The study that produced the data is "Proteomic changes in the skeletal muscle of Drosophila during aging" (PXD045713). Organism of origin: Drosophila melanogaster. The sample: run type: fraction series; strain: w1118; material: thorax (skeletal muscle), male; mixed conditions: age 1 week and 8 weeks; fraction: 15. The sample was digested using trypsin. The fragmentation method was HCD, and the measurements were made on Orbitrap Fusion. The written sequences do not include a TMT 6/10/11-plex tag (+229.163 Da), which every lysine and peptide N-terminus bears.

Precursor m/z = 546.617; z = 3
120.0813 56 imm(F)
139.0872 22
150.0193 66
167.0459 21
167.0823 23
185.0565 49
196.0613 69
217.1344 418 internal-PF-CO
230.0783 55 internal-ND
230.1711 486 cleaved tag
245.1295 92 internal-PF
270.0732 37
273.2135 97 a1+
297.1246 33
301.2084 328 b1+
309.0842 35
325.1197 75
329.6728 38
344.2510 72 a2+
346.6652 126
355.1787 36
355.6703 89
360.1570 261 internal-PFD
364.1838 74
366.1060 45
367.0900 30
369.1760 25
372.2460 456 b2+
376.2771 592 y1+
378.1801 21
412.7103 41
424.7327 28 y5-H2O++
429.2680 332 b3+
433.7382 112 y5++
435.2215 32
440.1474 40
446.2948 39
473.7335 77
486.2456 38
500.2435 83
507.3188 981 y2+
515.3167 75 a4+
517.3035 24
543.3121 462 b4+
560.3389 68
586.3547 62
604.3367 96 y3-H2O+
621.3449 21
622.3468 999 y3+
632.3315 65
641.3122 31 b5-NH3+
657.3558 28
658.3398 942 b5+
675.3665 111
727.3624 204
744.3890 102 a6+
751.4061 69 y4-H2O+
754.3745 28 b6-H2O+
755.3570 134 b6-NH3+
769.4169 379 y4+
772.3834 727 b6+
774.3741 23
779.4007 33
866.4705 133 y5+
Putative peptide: AAGNDNPFDMK (prob. 0.99)
PTMs: only the fixed ones
Intensity explained: 82%
Bond coverage: 10 of 10
Species: Drosophila melanogaster
Order not shown by the fragments: none